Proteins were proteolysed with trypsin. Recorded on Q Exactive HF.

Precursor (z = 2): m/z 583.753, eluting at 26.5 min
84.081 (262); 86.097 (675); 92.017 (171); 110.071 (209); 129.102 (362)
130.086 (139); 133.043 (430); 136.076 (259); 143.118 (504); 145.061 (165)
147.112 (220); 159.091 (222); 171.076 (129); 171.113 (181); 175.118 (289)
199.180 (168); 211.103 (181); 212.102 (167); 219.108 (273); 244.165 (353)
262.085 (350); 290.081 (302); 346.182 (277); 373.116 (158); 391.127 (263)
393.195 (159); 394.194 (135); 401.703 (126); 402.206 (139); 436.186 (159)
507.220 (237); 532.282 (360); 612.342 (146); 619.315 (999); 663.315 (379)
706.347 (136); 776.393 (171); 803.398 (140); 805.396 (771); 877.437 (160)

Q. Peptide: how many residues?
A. 11 amino acid residues.

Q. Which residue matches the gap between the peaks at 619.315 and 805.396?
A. Observed 186.081, residue mass 186.079, matched to tryptophan (W).

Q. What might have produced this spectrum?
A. GSGC(cam)WSSVGNR - 99%

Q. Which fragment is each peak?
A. 133.043 (imm C(cam)); 145.061 (b2); 159.091 (imm W); 175.118 (y1); 346.182 (y3); 394.194 (y7-H2O++); 532.282 (y5); 619.315 (y6); 805.396 (y7)

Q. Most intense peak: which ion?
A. The signal at m/z 619.315 is annotated y6: the last 6 residues (SSVGNR), charge 1+.

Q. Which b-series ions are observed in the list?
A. b2.

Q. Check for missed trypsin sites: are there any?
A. No site was missed.